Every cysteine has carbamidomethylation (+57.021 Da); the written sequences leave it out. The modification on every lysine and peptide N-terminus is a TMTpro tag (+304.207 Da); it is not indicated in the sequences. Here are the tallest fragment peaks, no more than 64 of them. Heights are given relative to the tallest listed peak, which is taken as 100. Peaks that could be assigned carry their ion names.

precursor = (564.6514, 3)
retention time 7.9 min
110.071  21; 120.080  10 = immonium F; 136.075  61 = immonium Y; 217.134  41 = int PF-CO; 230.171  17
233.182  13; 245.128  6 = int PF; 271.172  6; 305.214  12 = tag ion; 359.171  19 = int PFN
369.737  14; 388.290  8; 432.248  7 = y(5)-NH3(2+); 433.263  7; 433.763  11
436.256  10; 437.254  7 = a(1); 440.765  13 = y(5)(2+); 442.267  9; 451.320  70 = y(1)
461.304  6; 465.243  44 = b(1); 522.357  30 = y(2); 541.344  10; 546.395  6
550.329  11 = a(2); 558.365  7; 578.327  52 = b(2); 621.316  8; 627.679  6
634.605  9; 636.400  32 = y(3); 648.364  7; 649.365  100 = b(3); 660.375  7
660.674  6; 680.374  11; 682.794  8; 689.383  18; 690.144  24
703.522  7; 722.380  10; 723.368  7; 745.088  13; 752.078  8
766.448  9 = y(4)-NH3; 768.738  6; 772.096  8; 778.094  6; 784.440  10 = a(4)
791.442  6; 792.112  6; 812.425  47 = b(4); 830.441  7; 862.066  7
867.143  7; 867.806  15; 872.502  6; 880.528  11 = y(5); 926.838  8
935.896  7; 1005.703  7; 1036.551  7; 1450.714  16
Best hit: CIAYPFNAK 0.99
PTMs: only the fixed ones
Theoretical neutral mass: 1690.9362 Da
Precursor error: -2.3 ppm
Cleavages seen: 7 of 8
Order not shown by the fragments: P5-F6

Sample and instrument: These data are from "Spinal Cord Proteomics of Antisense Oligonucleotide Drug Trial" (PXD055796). Species of origin: Homo sapiens. Conditions of this sample: run type: fraction series; material: spinal cord tissue; extract: high-pH reversed-phase peptide fraction; fraction: 25. Enzymatic digestion was performed using trypsin. For these measurements the instrument was Orbitrap Astral and fragmentation was done by HCD.